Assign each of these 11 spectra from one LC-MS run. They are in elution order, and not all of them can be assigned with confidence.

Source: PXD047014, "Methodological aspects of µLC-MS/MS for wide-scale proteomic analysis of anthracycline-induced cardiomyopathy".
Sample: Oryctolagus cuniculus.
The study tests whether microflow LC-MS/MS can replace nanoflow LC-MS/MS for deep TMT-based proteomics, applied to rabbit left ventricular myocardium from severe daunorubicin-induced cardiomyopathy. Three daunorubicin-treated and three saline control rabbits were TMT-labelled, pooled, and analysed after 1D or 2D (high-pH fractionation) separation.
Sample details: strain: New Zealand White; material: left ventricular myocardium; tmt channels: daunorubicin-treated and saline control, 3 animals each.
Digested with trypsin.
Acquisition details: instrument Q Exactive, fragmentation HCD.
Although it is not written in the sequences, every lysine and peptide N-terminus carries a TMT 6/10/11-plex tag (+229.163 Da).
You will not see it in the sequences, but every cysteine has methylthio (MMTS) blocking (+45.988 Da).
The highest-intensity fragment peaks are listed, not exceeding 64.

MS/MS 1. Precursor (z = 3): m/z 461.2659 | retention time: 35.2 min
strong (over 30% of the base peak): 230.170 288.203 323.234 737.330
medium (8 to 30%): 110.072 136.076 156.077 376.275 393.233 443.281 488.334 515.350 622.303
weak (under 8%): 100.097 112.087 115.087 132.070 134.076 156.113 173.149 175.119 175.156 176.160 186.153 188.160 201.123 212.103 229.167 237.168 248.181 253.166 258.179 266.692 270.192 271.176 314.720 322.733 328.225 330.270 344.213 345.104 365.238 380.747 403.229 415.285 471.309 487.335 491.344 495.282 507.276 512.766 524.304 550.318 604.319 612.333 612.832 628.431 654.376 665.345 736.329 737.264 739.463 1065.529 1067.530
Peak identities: 376.275 [y1+ +K], 266.692 [y2++ +R], 323.234 [y3++ +I], 380.747 [y4++ +D], 495.282 [y6++ +ND], 393.233 [b1+ +Y], 507.276 [b2+ +N], 622.303 [b3+ +D], 737.330 [b4+ +D], 515.350 [y2-NH3+], 258.179 [y2-NH3++], 628.431 [y3-NH3+], 314.720 [y3-NH3++], 365.238 [a1+], 270.192 [internal IR], 345.104 [internal NDD], 112.087 [Imm-R-NH3], 136.076 [Imm-Y], 230.170 [intact tag]
Rank 1: YNDDIRK, confident

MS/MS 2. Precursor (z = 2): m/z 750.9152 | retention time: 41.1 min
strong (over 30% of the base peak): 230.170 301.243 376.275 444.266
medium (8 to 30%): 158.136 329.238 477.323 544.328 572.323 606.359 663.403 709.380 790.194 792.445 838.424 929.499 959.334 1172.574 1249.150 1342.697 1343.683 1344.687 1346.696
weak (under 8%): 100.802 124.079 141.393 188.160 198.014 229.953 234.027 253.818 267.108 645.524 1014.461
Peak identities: 376.275 [y1+ +K], 477.323 [y2+ +T], 663.403 [y3+ +W], 792.445 [y4+ +E], 929.499 [y5+ +H], 329.238 [b1+ +V], 444.266 [b2+ +D], 572.323 [b3+ +Q], 709.380 [b4+ +H], 838.424 [b5+ +E], 301.243 [a1+], 544.328 [a3+], 267.108 [internal HE], 230.170 [intact tag]
Rank 1: VDQHEWTK, confident

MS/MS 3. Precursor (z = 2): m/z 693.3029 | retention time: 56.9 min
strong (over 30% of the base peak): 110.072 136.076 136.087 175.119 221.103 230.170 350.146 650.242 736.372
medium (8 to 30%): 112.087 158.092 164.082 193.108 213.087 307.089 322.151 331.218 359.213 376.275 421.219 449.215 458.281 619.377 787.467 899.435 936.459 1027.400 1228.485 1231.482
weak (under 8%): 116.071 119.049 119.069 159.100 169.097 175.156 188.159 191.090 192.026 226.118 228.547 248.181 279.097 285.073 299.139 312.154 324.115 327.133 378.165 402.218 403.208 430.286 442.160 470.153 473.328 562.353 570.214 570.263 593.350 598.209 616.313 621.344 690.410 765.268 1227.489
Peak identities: 175.119 [y1+ +R], 324.115 [y2+ +C], 650.242 [y4+ +YY], 765.268 [y5+ +D], 1027.400 [y7+ +VY], 359.213 [b1+ +E], 458.281 [b2+ +V], 621.344 [b3+ +Y], 736.372 [b4+ +D], 899.435 [b5+ +Y], 158.092 [y1-NH3+], 307.089 [y2-NH3+], 470.153 [y3-NH3+], 331.218 [a1+], 430.286 [a2+], 593.350 [a3+], 279.097 [internal YD], 299.139 [internal YY-CO], 327.133 [internal YY], 378.165 [internal VYD], 442.160 [internal YDY], 112.087 [Imm-R-NH3], 136.076 [Imm-Y], 230.170 [intact tag]
Rank 1: EVYDYYCR, fairly confident

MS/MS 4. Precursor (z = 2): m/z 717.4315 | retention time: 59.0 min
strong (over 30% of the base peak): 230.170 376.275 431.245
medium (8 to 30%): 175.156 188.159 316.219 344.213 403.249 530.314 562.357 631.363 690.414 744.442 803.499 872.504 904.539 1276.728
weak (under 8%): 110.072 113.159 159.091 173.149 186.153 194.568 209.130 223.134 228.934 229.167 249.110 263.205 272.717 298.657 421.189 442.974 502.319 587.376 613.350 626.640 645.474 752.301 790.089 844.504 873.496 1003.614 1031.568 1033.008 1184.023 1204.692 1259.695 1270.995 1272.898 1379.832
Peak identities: 376.275 [y1+ +K], 562.357 [y2+ +W], 690.414 [y3+ +Q], 803.499 [y4+ +L], 904.539 [y5+ +T], 1003.614 [y6+ +V], 344.213 [b1+ +N], 431.245 [b2+ +S], 530.314 [b3+ +V], 631.363 [b4+ +T], 744.442 [b5+ +L], 872.504 [b6+ +Q], 613.350 [b4-H2O+], 316.219 [a1+], 403.249 [a2+], 844.504 [a6+], 159.091 [Imm-W], 230.170 [intact tag]
Rank 1: NSVTLQWK, confident

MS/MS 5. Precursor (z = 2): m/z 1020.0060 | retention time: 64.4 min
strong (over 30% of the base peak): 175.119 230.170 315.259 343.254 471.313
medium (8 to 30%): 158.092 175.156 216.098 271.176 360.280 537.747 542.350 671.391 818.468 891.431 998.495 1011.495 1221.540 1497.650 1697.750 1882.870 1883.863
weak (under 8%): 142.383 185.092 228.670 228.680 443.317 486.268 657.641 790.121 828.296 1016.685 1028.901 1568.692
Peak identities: 175.119 [y1+ +R], 818.468 [y7+], 1497.650 [y13+], 1568.692 [y14+ +A], 343.254 [b1+ +L], 471.313 [b2+ +Q], 542.350 [b3+ +A], 671.391 [b4+ +E], 891.431 [b6+ +CA], 1221.540 [b9+ +NSE], 158.092 [y1-NH3+], 271.176 [y2-NH3+], 486.268 [y4-NH3+], 315.259 [a1+], 443.317 [a2+], 1011.495 [precursor-NH3++], 216.098 [internal SQ], 230.170 [intact tag]
Rank 1: LQAECANSETTISQLR, fairly confident

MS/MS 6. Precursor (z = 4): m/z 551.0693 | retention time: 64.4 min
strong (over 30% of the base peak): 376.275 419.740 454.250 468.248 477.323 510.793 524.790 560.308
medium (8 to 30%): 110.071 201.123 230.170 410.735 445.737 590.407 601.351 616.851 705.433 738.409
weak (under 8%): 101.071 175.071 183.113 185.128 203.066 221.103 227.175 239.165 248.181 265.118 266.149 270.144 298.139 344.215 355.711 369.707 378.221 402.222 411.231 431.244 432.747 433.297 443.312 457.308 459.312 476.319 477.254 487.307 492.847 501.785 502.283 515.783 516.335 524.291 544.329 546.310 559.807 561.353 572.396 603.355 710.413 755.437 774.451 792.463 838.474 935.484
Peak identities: 376.275 [y1+ +K], 477.323 [y2+ +T], 239.165 [y2++], 590.407 [y3+ +L], 705.433 [y4+ +D], 792.463 [y5+ +S], 431.244 [b3+ +SGG], 544.329 [b4+ +L], 601.351 [b5+ +G], 738.409 [b6+ +H], 369.707 [b6++], 459.312 [y2-H2O+], 572.396 [y3-H2O+], 344.215 [y4-H2O++], 774.451 [y5-H2O+], 935.484 [b8-CH4SO+], 516.335 [a4+], 710.413 [a6+], 110.071 [Imm-H], 230.170 [intact tag]
Rank 1: SGGLGHM[Oxidation]NIALLSDLTK, fairly confident

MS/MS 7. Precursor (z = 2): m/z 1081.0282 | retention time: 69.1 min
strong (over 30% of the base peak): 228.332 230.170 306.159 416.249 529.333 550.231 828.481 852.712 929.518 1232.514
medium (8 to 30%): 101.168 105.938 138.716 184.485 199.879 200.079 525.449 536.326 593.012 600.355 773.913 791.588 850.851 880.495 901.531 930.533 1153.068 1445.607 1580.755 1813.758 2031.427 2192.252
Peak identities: 306.159 [y2+ +MR], 550.231 [y4+ +ED], 1232.514 [y12+], 416.249 [b1+ +W], 529.333 [b2+ +L], 828.481 [b5+ +LEG], 230.170 [intact tag]
Rank 1: WLLEGTPPSASAGDEDMR, fairly confident

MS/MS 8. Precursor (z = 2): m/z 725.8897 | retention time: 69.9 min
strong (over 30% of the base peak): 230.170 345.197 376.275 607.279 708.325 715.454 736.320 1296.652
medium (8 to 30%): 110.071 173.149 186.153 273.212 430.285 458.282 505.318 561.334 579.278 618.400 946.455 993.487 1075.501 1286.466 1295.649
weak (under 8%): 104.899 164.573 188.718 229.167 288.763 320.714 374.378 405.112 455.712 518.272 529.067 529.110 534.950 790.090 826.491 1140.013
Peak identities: 376.275 [y1+ +K], 505.318 [y2+ +E], 618.400 [y3+ +L], 715.454 [y4+ +P], 993.487 [y6+ +CE], 345.197 [b1+ +D], 458.282 [b2+ +L], 607.279 [b3+ +C], 736.320 [b4+ +E], 946.455 [b6+ +PL], 1075.501 [b7+ +E], 826.491 [y5-H2O+], 430.285 [a2+], 579.278 [a3+], 708.325 [a4+], 230.170 [intact tag]
Rank 1: DLCEPLEK, confident

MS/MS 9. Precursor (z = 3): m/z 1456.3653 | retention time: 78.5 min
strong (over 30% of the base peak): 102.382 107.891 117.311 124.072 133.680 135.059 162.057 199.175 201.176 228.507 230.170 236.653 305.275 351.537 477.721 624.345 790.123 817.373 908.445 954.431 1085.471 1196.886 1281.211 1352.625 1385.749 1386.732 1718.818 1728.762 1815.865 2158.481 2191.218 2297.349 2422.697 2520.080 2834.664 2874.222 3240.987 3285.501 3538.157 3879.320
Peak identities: 624.345 [y6+], 1385.749 [y14+], 1718.818 [y17+ +PCS], 1815.865 [y18+ +P], 908.445 [y18++], 817.373 [b5+], 954.431 [b6+ +H], 477.721 [b6++], 1085.471 [b7+ +M], 1352.625 [b10+ +PAV], 230.170 [intact tag]
Rank 1: EEEEAHMPAVSPQSVATAAQQMPPCSPPPAATNLPAPPSR, tentative

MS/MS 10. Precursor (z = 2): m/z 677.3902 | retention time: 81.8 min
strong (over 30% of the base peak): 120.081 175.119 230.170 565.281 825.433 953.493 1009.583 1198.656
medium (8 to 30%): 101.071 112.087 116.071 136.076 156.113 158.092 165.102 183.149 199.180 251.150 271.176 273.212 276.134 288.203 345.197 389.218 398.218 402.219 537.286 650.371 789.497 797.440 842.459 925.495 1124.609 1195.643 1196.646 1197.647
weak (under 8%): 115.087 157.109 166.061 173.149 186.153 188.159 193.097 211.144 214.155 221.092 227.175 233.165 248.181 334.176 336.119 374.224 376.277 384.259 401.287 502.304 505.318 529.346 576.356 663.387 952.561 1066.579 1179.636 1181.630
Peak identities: 175.119 [y1+ +R], 288.203 [y2+ +L], 401.287 [y3+ +L], 529.346 [y4+ +Q], 789.497 [y6+ +LF], 952.561 [y7+ +Y], 1009.583 [y8+ +G], 345.197 [b1+ +D], 402.219 [b2+ +G], 565.281 [b3+ +Y], 825.433 [b5+ +LF], 953.493 [b6+ +Q], 1066.579 [b7+ +L], 157.109 [y1-H2O+], 158.092 [y1-NH3+], 271.176 [y2-NH3+], 384.259 [y3-NH3+], 374.224 [a2+], 537.286 [a3+], 797.440 [a5+], 925.495 [a6+], 193.097 [internal GY-CO], 199.180 [internal LL-CO], 221.092 [internal GY], 227.175 [internal LL], 276.134 [internal FQ], 334.176 [internal GYL], 389.218 [internal LFQ], 502.304 [internal LFQL], 101.071 [Imm-Q], 112.087 [Imm-R-NH3], 120.081 [Imm-F], 136.076 [Imm-Y], 230.170 [intact tag]
Rank 1: DGYLFQLLR, confident

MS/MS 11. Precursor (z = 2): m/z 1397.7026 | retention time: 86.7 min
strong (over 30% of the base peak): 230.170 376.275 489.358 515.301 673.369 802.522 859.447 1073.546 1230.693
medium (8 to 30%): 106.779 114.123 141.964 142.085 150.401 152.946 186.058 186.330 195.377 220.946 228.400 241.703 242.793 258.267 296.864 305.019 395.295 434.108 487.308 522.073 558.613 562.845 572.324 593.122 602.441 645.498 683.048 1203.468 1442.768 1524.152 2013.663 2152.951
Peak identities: 376.275 [y1+ +K], 489.358 [y2+ +L], 602.441 [y3+ +I], 802.522 [y5+ +AE], 1230.693 [y9+], 515.301 [b3+ +GVE], 572.324 [b4+ +G], 673.369 [b5+ +T], 859.447 [b6+ +W], 1073.546 [b8+ +VD], 487.308 [a3+], 230.170 [intact tag]
Rank 1: GVEGTWVDICNDPAMEAEILK, confident